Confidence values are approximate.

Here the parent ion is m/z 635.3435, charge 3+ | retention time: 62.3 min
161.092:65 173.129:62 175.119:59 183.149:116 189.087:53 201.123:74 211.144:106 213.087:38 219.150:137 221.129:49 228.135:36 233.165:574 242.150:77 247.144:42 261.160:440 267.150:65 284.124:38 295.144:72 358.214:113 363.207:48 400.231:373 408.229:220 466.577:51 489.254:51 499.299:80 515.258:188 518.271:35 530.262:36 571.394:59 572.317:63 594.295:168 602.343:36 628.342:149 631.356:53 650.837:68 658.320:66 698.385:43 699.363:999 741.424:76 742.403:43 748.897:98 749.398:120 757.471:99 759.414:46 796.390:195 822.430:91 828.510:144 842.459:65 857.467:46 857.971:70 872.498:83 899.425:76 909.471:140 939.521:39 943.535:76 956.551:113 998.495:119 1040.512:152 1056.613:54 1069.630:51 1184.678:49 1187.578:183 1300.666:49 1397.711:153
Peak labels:
175.119	y_1+ +R
400.231	y_3+ +PQ
499.299	y_4+ +V
796.390	y_6+ +C(+57.02)H
909.471	y_7+ +L
1040.512	y_8+ +M
1187.578	y_9+ +F
594.295	y_9++
1300.666	y_10+ +L
650.837	y_10++
1397.711	y_11+ +P
699.363	y_11++
748.897	y_12++ +V
822.430	y_13++ +F
261.160	b_2+ +FL
408.229	b_3+ +F
233.165	a_2+
183.149	internal PL-CO
211.144	internal PL
219.150	internal FV-CO
247.144	internal FV
358.214	internal PLF
489.254	internal PLFM
749.398	y_12++ isotope
Candidates:
* FLFVPLFMLC(+57.02)HVPQR, high
Formula: C92H138N22O18S2 | Calculated mass: 1903.0001 Da | Bond coverage: 11 of 14 | Order not fixed by the main ion series: F1-L2, C10-H11, P13-Q14

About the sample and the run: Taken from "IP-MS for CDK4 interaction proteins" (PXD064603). The sample was obtained from Homo sapiens. Flag immunoprecipitation-mass spectrometry was used to find proteins that interact with CDK4, seeking deubiquitinases that control CDK4 stability. HEK-293T cells were transfected with Flag-tagged CDK4 or an empty Flag vector and the anti-Flag pull-downs were compared. Experimental condition: strain: HEK-293T; material: cells; genotype: Flag empty vector; treatment: anti-Flag immunoprecipitation; time: 48 h after transfection; extract: Flag M2-agarose pull-down, SDS-PAGE. Digestion protease: trypsin. Mass spectrometer: Orbitrap Fusion Lumos. Fragmentation method: HCD.